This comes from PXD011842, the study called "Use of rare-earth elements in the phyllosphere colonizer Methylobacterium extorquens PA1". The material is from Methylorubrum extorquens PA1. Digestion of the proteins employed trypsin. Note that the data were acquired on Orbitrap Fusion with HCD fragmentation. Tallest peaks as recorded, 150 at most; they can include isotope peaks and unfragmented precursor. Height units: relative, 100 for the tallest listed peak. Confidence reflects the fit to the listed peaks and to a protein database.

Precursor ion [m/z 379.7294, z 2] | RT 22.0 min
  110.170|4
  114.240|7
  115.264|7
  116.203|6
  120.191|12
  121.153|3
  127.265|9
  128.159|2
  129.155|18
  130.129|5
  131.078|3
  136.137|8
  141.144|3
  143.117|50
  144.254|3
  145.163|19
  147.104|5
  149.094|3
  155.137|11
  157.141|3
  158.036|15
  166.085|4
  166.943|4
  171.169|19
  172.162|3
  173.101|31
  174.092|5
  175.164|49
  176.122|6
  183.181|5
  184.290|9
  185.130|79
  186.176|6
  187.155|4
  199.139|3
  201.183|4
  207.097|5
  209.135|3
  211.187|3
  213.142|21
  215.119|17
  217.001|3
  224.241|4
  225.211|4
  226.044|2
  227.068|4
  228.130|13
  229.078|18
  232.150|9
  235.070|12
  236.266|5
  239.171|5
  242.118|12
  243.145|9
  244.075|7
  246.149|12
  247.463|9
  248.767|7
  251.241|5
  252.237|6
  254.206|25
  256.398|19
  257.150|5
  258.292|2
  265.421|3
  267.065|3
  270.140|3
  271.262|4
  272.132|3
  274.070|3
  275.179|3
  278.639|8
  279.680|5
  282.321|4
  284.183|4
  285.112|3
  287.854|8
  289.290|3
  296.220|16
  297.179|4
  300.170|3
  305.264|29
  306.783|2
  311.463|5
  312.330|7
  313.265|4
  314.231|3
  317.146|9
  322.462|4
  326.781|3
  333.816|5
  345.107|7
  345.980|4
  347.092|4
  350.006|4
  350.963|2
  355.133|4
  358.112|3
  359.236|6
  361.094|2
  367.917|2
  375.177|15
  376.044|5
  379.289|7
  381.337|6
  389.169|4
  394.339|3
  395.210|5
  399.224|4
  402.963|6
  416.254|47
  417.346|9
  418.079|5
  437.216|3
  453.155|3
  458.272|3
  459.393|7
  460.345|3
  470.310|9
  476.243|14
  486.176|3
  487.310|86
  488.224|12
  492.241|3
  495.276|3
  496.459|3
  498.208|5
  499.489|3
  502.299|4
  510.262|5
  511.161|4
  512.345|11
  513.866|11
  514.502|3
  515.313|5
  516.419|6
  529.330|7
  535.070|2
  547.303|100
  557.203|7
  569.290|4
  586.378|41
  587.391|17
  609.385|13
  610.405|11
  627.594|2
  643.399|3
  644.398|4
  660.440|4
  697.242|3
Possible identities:
  ATVAGLAR (99%)
Explained intensity: 15%
Bond coverage: 5 of 7
Source protein: 2-isopropylmalate synthase (leuA, A0A2N9AQT8)
Location: 75-82
Taxon: Methylorubrum extorquens
Observed mass: 757.444 Da
Marked peaks: y2 (246.149) | y3 (359.236) | y4 (416.254) | y5 (487.310) | y6 (586.378) | y4-NH3 (399.224) | b6-H2O (495.276) | y6 13C (587.391)